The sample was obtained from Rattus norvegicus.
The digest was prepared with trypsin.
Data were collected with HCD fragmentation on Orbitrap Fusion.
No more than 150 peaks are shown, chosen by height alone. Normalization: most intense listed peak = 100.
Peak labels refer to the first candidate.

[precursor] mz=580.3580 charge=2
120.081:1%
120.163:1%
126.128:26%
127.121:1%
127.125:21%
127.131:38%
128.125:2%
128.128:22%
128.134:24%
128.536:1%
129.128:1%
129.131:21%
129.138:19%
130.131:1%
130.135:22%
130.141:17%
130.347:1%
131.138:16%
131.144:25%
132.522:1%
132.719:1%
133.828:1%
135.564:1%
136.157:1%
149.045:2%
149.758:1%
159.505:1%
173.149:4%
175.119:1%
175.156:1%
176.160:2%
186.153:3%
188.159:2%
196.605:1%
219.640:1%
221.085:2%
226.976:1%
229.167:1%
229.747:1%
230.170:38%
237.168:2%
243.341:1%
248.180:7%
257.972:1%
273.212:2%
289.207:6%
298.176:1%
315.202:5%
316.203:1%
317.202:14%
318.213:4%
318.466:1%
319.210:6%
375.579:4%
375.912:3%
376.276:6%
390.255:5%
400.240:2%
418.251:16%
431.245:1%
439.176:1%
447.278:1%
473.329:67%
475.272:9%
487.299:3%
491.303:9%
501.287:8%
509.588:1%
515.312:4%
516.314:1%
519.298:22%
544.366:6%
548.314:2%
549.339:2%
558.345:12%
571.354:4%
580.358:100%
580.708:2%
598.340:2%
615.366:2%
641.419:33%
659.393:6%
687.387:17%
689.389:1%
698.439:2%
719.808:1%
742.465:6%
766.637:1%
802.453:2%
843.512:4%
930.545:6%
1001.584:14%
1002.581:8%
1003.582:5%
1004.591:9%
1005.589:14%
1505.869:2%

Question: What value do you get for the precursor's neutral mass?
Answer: 1158.701 Da, where the mass equals 2 times (m/z − 1.00728).

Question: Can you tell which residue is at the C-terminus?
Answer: That is lysine (K).

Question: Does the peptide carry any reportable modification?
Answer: Yes, the peptide has a TMT 6/10/11-plex tag on the N-terminus and a TMT 6/10/11-plex tag on K7.

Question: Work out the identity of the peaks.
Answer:
126.13  reporter ion
127.12  reporter ion
127.13  reporter ion
127.13  reporter ion
128.13  reporter ion
128.13  reporter ion
128.13  reporter ion
129.13  reporter ion
129.13  reporter ion
129.14  reporter ion
130.13  reporter ion
130.14  reporter ion
130.14  reporter ion
131.14  reporter ion
131.14  reporter ion
230.17  cleaved tag
289.21  a1
317.20  b1
376.28  y1
390.26  a2
400.24  b2-H2O
418.25  b2
473.33  y2
491.30  a3
501.29  b3-H2O
519.30  b3
544.37  y3
571.35  precursor-H2O(2+)
580.36  precursor(2+)
598.34  b4-H2O
641.42  y4
659.39  a5
687.39  b5
742.47  y5
843.51  y6

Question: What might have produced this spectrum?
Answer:
1. [TMT6plex]-STTPAPK[TMT6plex] 99%

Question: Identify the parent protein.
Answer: Serine/arginine repetitive matrix 2 (Srrm2, A0A8I6A2Y2), residues 250 to 256.

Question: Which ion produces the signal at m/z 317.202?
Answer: At m/z 317.202: b1, corresponding to the first residue (S), charge 1+.